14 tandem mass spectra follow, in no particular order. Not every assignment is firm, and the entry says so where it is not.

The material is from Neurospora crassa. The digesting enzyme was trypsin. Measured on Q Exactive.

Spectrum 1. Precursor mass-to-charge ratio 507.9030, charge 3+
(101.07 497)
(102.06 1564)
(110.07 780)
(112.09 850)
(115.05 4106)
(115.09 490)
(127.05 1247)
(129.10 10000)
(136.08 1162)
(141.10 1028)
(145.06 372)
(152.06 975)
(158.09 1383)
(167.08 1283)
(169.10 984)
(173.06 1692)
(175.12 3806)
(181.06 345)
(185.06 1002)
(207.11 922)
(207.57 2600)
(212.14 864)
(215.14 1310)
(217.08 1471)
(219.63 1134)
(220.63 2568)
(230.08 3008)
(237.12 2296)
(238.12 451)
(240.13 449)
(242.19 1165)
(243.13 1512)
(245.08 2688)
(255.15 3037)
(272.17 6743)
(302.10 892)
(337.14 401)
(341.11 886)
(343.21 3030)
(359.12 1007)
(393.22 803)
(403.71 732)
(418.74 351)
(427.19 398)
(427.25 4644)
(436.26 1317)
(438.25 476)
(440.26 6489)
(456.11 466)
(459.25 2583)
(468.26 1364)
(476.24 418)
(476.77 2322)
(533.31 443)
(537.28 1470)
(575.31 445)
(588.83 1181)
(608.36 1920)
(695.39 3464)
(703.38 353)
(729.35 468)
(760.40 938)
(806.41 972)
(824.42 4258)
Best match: GGDELKESVS[Phospho]PAPR, 0.80; else GGDELKES[Phospho]VSPAPR, 0.15
Protein: Dynein light chain (NCU02610, V5IRH6)
Observed mass: 1520.687 Da
What each peak is, taking the likeliest candidate:
m/z 272.17: y2
m/z 440.26: y4
m/z 824.42: y8-H3PO4
m/z 115.05: b2
m/z 175.12: y1
m/z 695.39: y7-H3PO4
m/z 255.15: y2-NH3
m/z 343.21: y3
m/z 230.08: b3
m/z 245.08: internal-DE
m/z 220.63: y4++
m/z 476.77: y9-H3PO4++
m/z 608.36: y6-H3PO4
m/z 173.06: internal-GD
m/z 102.06: imm E
m/z 243.13: internal-EL
m/z 217.08: internal-ES
m/z 158.09: y1-NH3
m/z 215.14: internal-EL-CO
m/z 242.19: internal-LK
m/z 141.10: internal-PA-CO
m/z 359.12: b4
m/z 169.10: internal-PA
m/z 302.10: internal-GDE
m/z 341.11: b4-H2O
m/z 112.09: imm R-NH3
m/z 729.35: b7
m/z 533.31: y10-H3PO4++
m/z 145.06: internal-GD-CO

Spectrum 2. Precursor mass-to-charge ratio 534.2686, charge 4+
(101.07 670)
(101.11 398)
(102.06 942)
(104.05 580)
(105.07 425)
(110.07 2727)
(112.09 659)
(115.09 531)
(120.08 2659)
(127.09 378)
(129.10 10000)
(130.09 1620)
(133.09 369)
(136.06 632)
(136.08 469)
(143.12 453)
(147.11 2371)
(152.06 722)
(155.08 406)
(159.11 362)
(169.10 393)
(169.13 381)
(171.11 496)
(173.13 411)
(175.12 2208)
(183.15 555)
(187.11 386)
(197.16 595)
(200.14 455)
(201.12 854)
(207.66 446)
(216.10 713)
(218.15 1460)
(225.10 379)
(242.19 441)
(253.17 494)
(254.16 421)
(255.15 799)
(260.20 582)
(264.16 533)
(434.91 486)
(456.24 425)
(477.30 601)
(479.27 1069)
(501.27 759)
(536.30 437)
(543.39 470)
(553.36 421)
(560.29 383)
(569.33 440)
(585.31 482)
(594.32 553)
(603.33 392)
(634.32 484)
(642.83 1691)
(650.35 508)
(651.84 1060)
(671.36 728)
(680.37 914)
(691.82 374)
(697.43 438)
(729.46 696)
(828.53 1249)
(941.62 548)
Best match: NPS[Phospho]LMGSDEAVSSLLHLKR, 0.25; else NPSLMGS[Phospho]DEAVSSLLHLKR, 0.15; else TVGAS[Phospho]HEQQMKKLVEQIK, 0.05
Observed mass: 2133.045 Da
What each peak is, taking the likeliest candidate:
m/z 110.07: imm H
m/z 175.12: y1
m/z 102.06: imm E
m/z 112.09: imm R-NH3
m/z 477.30: y8++
m/z 104.05: imm M
m/z 200.14: y3-NH3++
m/z 553.36: y4
m/z 101.11: imm K

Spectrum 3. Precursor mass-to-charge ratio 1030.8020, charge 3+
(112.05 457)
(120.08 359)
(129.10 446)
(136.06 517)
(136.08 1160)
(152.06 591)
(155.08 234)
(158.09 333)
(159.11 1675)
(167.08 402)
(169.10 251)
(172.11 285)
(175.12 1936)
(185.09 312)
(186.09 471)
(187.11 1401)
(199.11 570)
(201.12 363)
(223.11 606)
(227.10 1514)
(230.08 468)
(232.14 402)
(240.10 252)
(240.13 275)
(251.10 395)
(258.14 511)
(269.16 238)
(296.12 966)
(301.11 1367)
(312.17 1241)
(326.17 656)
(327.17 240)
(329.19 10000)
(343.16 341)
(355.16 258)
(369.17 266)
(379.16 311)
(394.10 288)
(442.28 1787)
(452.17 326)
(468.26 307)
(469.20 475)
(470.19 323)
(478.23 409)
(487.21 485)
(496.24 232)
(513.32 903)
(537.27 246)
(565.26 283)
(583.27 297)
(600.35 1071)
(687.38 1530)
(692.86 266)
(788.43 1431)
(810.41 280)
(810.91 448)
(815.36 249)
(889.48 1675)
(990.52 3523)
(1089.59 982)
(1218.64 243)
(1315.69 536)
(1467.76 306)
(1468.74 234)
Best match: SVANDLNGNDAVSYSTS[Phospho]PEVTTTSSALPGR, 0.80; else SVANDLNGNDAVSYS[Phospho]TSPEVTTTSSALPGR, 0.05
Observed mass: 3089.384 Da
What each peak is, taking the likeliest candidate:
m/z 329.19: y3
m/z 990.52: y10
m/z 175.12: y1
m/z 442.28: y4
m/z 159.11: a2
m/z 889.48: y9
m/z 687.38: y7
m/z 227.10: internal-PE
m/z 788.43: y8
m/z 187.11: b2
m/z 301.11: internal-AND
m/z 312.17: y3-NH3
m/z 136.08: imm Y
m/z 600.35: y6
m/z 1089.59: y11
m/z 513.32: y5
m/z 326.17: internal-PEV
m/z 223.11: internal-SY-CO
m/z 199.11: internal-PE-CO
m/z 1315.69: y13
m/z 258.14: b3
m/z 487.21: b5
m/z 469.20: b5-H2O
m/z 186.09: internal-AN
m/z 230.08: internal-ND
m/z 232.14: y2
m/z 251.10: internal-SY
m/z 201.12: internal-VT
m/z 343.16: internal-NDL
m/z 158.09: y1-NH3
m/z 470.19: b5-NH3
m/z 583.27: b6-NH3
m/z 394.10: internal-S[Phospho]PE
m/z 240.13: b3-H2O
m/z 692.86: y14-H3PO4++
m/z 355.16: b4-NH3
m/z 169.10: b2-H2O
m/z 1218.64: y12
m/z 155.08: internal-PG

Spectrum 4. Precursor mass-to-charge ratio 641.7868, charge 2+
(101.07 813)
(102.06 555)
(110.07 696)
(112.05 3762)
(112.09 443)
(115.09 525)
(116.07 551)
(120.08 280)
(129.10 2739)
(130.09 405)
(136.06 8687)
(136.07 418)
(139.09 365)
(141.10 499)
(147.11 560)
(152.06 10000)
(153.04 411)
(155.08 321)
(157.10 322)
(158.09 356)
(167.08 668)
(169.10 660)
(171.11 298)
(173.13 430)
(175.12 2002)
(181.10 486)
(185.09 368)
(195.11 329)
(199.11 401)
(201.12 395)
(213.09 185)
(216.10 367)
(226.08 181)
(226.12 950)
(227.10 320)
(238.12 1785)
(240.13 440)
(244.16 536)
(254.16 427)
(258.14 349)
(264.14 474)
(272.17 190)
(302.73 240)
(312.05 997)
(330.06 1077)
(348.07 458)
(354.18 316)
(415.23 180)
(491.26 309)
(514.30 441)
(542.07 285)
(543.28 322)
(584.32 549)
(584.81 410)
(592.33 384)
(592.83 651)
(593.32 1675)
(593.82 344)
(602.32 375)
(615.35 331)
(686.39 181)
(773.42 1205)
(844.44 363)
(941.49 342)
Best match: SSS[Phospho]PASATPIER, 0.40; else S[Phospho]SSPASATPIER, 0.30; else SS[Phospho]SPASATPIER, 0.20
Protein: Glycoprotease family protein (NCU09307, Q7SD86)
Observed mass: 1281.559 Da
What each peak is, taking the likeliest candidate:
m/z 175.12: y1
m/z 773.42: y7
m/z 102.06: imm E
m/z 112.09: imm R-NH3
m/z 514.30: y4
m/z 844.44: y8
m/z 158.09: y1-NH3
m/z 941.49: y9
m/z 615.35: y5
m/z 686.39: y6

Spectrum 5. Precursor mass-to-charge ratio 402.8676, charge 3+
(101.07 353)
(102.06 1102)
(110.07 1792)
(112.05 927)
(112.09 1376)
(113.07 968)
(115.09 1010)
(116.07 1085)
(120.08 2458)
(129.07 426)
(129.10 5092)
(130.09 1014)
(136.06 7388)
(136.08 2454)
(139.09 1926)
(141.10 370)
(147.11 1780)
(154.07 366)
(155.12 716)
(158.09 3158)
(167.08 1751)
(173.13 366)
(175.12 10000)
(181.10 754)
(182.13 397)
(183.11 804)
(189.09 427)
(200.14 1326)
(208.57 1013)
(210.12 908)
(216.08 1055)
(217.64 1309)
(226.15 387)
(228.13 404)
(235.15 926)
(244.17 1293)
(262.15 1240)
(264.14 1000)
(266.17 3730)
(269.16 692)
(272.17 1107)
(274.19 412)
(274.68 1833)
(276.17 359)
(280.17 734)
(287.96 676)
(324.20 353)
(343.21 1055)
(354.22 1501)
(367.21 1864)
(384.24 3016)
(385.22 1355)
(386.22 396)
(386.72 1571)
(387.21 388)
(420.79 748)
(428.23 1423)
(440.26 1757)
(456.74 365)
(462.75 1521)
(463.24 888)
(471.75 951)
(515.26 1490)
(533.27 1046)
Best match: KAPLS[Phospho]PEQTR, 0.90
Modifications: phosphorylation on S5
Calculated mass: 1205.5806 Da
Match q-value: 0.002
Protein: Pinin/SDK/MemA protein domain-containing protein (NCU00349, Q7RZL6)
Observed mass: 1205.581 Da
What each peak is:
m/z 175.12: y1
m/z 158.09: y1-NH3
m/z 515.26: y4-H2O
m/z 112.09: imm R-NH3
m/z 200.14: b2
m/z 102.06: imm E
m/z 533.27: y4
m/z 183.11: b2-NH3
m/z 280.17: b3-NH3
m/z 182.13: b2-H2O
m/z 386.22: y3-H2O
m/z 276.17: y2
m/z 101.07: imm Q

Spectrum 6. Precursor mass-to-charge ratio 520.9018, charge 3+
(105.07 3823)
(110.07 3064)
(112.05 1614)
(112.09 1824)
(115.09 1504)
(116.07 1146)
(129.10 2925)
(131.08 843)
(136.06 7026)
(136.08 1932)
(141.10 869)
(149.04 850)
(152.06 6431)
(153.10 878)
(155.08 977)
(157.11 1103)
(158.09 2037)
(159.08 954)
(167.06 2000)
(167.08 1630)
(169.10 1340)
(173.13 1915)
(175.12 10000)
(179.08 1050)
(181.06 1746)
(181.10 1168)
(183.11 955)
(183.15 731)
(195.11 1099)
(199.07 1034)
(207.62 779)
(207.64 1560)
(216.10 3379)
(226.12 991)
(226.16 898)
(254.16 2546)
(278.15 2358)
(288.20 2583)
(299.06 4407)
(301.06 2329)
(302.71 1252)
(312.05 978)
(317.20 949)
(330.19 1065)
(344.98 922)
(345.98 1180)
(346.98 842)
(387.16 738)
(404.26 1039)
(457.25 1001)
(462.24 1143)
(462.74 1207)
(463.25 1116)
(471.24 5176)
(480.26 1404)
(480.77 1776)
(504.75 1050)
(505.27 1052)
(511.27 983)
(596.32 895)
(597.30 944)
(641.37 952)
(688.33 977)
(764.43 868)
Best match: SQAS[Phospho]LDDSSSVTKR, 0.75; else SQASLDDSS[Phospho]SVTKR, 0.05; else SQASLDDSSS[Phospho]VTKR, 0.05
Protein: non-specific serine/threonine protein kinase (stk-23, Q1K4T2)
Observed mass: 1559.684 Da
What each peak is, taking the likeliest candidate:
m/z 175.12: y1
m/z 216.10: b2
m/z 158.09: y1-NH3
m/z 112.09: imm R-NH3
m/z 157.11: y1-H2O
m/z 330.19: y6-H2O++
m/z 404.26: y3
m/z 199.07: b2-NH3
m/z 688.33: y13-H3PO4++
m/z 764.43: y7

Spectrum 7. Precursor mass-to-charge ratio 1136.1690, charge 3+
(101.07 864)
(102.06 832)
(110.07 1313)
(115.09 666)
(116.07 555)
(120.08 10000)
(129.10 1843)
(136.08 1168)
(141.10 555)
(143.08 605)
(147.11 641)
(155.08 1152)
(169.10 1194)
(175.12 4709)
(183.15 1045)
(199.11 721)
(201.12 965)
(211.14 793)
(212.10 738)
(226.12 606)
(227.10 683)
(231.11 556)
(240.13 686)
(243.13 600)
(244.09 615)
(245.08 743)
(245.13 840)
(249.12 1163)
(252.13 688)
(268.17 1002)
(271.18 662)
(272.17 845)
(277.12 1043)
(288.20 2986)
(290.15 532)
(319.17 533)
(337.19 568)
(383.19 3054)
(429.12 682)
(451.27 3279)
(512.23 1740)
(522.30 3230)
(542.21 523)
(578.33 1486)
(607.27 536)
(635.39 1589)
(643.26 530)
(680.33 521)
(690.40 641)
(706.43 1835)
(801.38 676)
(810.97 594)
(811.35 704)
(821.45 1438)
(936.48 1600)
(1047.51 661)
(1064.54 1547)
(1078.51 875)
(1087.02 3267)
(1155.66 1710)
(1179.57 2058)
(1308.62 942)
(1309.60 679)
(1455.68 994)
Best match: AAFPGLDEPATLS[Phospho]DEDLEFEDQDDALAYLR, 0.60; else AAFPGLDEPAT[Phospho]LSDEDLEFEDQDDALAYLR, 0.40
Protein: Uncharacterized protein (NCU00620, Q7SI32)
Observed mass: 3405.485 Da
What each peak is, taking the likeliest candidate:
m/z 120.08: imm F
m/z 175.12: y1
m/z 451.27: y3
m/z 522.30: y4
m/z 383.19: internal-PGLD
m/z 288.20: y2
m/z 1179.57: y10
m/z 706.43: y6
m/z 512.23: internal-PGLDE
m/z 936.48: y8
m/z 635.39: y5
m/z 1064.54: y9
m/z 821.45: y7
m/z 169.10: internal-PA
m/z 136.08: imm Y
m/z 249.12: internal-EF-CO
m/z 155.08: internal-PG
m/z 277.12: internal-EF
m/z 268.17: internal-PGL
m/z 1455.68: y12
m/z 101.07: imm Q
m/z 245.13: internal-FP
m/z 102.06: imm E
m/z 245.08: internal-DE
m/z 199.11: internal-EP-CO
m/z 227.10: internal-EP
m/z 801.38: b8
m/z 115.09: a2
m/z 271.18: y2-NH3
m/z 1047.51: y9-NH3
m/z 244.09: internal-DQ
m/z 143.08: b2
m/z 243.13: internal-LE
m/z 141.10: internal-PA-CO
m/z 290.15: b3

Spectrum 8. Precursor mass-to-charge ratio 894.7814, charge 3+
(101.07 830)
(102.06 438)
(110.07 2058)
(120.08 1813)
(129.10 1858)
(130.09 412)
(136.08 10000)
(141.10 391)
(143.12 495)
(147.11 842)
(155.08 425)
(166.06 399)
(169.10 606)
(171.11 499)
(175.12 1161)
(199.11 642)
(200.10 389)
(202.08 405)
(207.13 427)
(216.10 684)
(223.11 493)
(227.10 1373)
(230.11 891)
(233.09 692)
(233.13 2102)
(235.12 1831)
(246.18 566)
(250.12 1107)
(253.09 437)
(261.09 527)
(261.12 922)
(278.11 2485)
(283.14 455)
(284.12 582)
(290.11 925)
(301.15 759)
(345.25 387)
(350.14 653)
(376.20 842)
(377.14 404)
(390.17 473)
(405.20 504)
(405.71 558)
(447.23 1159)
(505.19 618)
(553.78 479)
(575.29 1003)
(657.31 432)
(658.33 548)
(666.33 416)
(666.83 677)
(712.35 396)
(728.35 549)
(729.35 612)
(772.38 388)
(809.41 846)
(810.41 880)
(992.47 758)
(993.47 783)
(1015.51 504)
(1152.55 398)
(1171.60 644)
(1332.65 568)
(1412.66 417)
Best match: KPADVFLDEVGVPYEDEGDYVVVK, 0.90
Modifications: none
Calculated mass: 2681.3112 Da
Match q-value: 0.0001
Protein: Thiamine thiazole synthase (NCU06110, Q1K6I4)
Observed mass: 2681.322 Da
What each peak is:
m/z 136.08: imm Y
m/z 129.10: y1-H2O
m/z 120.08: imm F
m/z 147.11: y1
m/z 1171.60: b11
m/z 505.19: internal-PYED
m/z 284.12: internal-PAD
m/z 246.18: y2
m/z 1015.51: b9
m/z 390.17: internal-PYE
m/z 102.06: imm E
m/z 1412.66: y12
m/z 130.09: y1-NH3
m/z 1152.55: y10
m/z 345.25: y3

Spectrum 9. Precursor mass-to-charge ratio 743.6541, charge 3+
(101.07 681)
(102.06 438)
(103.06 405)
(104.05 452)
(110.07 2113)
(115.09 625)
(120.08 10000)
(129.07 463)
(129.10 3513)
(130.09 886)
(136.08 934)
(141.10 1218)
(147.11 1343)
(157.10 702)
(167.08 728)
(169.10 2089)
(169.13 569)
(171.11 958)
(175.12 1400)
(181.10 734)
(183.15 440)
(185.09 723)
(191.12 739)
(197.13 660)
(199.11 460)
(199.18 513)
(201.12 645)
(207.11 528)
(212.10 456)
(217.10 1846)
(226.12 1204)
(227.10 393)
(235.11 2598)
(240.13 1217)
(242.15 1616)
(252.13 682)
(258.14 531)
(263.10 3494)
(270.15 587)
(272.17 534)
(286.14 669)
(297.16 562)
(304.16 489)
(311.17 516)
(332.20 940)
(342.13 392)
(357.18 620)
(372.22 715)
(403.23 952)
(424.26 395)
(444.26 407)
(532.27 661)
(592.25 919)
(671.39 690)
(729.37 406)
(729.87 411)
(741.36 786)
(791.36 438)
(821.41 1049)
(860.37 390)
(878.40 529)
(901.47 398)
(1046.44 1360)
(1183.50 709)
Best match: FDLGALMSLHGES[Phospho]GSDEAGQK, 0.95
Modifications: phosphorylation on S13
Calculated mass: 2227.9457 Da
Protein: Small ribosomal subunit protein eS1 (rps1, Q871N9)
Observed mass: 2227.940 Da
What each peak is:
m/z 120.08: imm F
m/z 129.10: y1-H2O
m/z 263.10: b2
m/z 235.11: a2
m/z 110.07: imm H
m/z 242.15: internal-LGA
m/z 1046.44: y11-H3PO4
m/z 147.11: y1
m/z 171.11: internal-LG
m/z 403.23: y4
m/z 332.20: y3
m/z 592.25: y12-H3PO4++
m/z 130.09: y1-NH3
m/z 1183.50: y12-H3PO4
m/z 101.07: imm Q
m/z 286.14: internal-DLG
m/z 532.27: y5
m/z 201.12: internal-SL
m/z 357.18: internal-DLGA
m/z 258.14: y2-NH3
m/z 878.40: y18-H3PO4++
m/z 129.07: internal-GA
m/z 104.05: imm M
m/z 102.06: imm E
m/z 791.36: y8
m/z 860.37: y9-H3PO4

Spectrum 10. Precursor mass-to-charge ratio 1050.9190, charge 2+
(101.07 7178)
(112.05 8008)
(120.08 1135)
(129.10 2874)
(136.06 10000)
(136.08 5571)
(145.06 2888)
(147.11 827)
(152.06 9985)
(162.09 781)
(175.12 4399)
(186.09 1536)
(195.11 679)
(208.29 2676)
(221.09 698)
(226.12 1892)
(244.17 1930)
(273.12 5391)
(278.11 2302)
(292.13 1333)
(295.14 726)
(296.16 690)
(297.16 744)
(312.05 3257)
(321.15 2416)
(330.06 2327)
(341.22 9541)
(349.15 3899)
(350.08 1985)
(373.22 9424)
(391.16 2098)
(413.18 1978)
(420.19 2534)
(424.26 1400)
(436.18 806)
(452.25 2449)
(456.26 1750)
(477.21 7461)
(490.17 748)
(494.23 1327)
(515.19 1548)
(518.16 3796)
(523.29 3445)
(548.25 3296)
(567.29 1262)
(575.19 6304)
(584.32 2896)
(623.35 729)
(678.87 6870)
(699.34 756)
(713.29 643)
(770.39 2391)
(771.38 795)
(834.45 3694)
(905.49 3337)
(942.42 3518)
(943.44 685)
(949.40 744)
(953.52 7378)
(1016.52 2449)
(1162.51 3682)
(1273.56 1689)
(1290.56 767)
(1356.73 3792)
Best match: SGQYGGYQGYGDADQT[Phospho]PTR, 0.98
Modifications: phosphorylation on T16
Calculated mass: 2099.8222 Da
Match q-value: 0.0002
Protein: AMP binding domain-containing protein (NCU00239, U9W365)
Observed mass: 2099.823 Da
What each peak is:
m/z 373.22: y3
m/z 101.07: imm Q
m/z 136.08: imm Y
m/z 273.12: b3
m/z 175.12: y1
m/z 349.15: internal-GQY
m/z 1162.51: y11-H3PO4
m/z 942.42: y9-H3PO4
m/z 584.32: y5-H3PO4
m/z 145.06: b2
m/z 770.39: y7-H3PO4
m/z 278.11: internal-YGG
m/z 456.26: y4-H3PO4
m/z 436.18: b4
m/z 1290.56: y12-H3PO4
m/z 699.34: y6-H3PO4
m/z 713.29: b7

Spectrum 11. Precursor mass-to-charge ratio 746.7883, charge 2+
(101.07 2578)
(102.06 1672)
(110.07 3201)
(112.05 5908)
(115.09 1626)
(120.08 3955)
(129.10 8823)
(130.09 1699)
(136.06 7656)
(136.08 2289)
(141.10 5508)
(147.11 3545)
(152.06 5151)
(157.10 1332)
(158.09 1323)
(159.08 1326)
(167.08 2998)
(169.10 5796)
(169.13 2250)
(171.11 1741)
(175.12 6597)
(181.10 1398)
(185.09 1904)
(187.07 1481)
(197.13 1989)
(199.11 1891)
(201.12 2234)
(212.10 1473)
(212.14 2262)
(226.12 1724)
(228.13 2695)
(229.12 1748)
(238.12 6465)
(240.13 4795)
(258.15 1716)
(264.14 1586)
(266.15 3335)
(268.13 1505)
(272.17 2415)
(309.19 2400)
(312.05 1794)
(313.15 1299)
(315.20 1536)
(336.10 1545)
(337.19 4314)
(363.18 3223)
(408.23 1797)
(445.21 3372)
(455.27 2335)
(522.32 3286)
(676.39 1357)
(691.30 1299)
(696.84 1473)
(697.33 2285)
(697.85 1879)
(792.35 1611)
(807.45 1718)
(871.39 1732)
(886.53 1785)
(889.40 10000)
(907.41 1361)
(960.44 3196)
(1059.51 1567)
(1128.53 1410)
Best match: APS[Phospho]VAPTNMT[Phospho]GMR, 0.85; else APS[Phospho]VAPT[Phospho]NMTGMR, 0.10
Modifications: phosphorylation on S3 and phosphorylation on T10
Calculated mass: 1491.5653 Da
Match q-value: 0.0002
Protein: Chitin synthase A (NCU04350, Q7RX26)
Observed mass: 1491.562 Da
What each peak is, taking the likeliest candidate:
m/z 889.40: y8-H3PO4
m/z 175.12: y1
m/z 238.12: b3-H3PO4
m/z 169.10: b2
m/z 141.10: a2
m/z 337.19: b4-H3PO4
m/z 445.21: y8-H3PO4++
m/z 363.18: y3
m/z 960.44: y9-H3PO4
m/z 408.23: b5-H3PO4
m/z 792.35: y7-H3PO4
m/z 1059.51: y10-H3PO4
m/z 336.10: b3
m/z 158.09: y1-NH3
m/z 313.15: internal-PTN
m/z 691.30: y6-H3PO4

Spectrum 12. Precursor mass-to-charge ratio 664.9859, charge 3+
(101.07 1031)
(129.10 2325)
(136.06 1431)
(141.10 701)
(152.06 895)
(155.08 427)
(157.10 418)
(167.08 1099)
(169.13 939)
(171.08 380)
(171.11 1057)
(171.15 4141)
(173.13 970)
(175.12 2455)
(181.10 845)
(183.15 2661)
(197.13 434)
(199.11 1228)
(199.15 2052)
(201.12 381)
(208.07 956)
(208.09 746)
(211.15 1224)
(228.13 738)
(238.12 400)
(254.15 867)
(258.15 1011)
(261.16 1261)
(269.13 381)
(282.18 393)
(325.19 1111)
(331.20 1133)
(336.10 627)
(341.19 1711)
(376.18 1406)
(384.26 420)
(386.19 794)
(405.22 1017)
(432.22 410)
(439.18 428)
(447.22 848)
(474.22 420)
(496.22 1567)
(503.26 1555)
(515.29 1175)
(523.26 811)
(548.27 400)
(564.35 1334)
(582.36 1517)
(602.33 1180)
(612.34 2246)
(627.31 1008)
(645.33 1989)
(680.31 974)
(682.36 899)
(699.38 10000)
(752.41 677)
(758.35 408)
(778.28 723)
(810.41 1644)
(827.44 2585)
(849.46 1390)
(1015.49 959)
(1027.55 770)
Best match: TSAANS[Phospho]PSVATVQPVAQER, 0.50; else TS[Phospho]AANSPSVATVQPVAQER, 0.20; else T[Phospho]SAANSPSVATVQPVAQER, 0.10; else TSAANSPS[Phospho]VATVQPVAQER, 0.05
Protein: General negative regulator of transcription subunit (NCU03855, V5IKZ2)
Observed mass: 1991.936 Da
What each peak is, taking the likeliest candidate:
m/z 699.38: y6
m/z 827.44: y7
m/z 175.12: y1
m/z 341.19: y6-H2O++
m/z 810.41: y7-NH3
m/z 503.26: y4
m/z 602.33: y5
m/z 325.19: internal-VQP
m/z 101.07: imm Q
m/z 405.22: y7-H2O++
m/z 258.15: internal-SVA
m/z 682.36: y6-NH3
m/z 1027.55: y9
m/z 778.28: b8-H2O
m/z 432.22: y3
m/z 171.08: b2-H2O

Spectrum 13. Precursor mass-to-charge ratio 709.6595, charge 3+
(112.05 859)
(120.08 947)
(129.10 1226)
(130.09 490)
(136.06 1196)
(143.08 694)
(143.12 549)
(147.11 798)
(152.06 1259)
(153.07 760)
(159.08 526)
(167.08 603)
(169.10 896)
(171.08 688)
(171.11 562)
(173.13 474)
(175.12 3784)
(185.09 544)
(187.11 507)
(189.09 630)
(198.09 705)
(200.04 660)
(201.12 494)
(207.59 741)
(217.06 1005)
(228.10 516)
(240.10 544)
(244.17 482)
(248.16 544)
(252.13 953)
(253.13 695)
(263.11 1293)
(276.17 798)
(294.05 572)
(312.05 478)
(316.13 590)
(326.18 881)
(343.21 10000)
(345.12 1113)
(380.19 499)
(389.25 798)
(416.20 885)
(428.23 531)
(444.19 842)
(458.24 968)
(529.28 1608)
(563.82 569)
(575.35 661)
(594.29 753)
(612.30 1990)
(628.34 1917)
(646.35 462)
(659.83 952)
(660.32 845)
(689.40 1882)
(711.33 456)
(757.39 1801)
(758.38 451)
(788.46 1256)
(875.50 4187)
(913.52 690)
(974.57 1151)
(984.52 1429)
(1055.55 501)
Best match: STSTS[Phospho]PSVSSAAGGLEVADPAR, 0.45; else STSTSPS[Phospho]VSSAAGGLEVADPAR, 0.10; else STSTSPSVS[Phospho]SAAGGLEVADPAR, 0.10; else STS[Phospho]TSPSVSSAAGGLEVADPAR, 0.05
Observed mass: 2125.957 Da
What each peak is, taking the likeliest candidate:
m/z 343.21: y3
m/z 175.12: y1
m/z 628.34: y6
m/z 757.39: y7
m/z 529.28: y5
m/z 984.52: y10
m/z 458.24: y4
m/z 326.18: y3-NH3
m/z 171.08: b2-H2O
m/z 189.09: b2
m/z 1055.55: y11

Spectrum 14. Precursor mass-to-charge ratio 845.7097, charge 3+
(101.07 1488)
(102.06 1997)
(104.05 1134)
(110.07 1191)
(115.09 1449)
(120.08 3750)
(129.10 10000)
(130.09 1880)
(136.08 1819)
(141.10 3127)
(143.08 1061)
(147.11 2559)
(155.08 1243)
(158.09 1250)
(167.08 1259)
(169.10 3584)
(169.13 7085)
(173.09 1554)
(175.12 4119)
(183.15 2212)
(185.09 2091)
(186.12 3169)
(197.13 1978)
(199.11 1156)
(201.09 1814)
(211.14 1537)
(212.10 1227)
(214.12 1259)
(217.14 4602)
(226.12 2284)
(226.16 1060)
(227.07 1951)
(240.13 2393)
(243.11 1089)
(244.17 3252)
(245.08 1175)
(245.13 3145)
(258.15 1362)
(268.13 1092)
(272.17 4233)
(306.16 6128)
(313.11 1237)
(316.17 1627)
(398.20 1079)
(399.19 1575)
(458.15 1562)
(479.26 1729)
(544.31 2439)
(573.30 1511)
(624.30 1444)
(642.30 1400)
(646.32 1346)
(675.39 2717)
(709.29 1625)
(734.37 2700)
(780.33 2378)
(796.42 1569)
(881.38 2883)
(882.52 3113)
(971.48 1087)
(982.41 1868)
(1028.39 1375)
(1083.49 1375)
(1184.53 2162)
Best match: SSSS[Phospho]PTISSNPLLTTTTANSSDMR, 0.40; else S[Phospho]SSSPTISSNPLLTTTTANSSDMR, 0.15; else SSSSPTIS[Phospho]SNPLLTTTTANSSDMR, 0.10; else SSSSPT[Phospho]ISSNPLLTTTTANSSDMR, 0.05
Observed mass: 2534.107 Da
What each peak is, taking the likeliest candidate:
m/z 306.16: y2
m/z 175.12: y1
m/z 881.38: y8
m/z 780.33: y7
m/z 1184.53: y11
m/z 709.29: y6
m/z 1028.39: b10
m/z 158.09: y1-NH3
m/z 104.05: imm M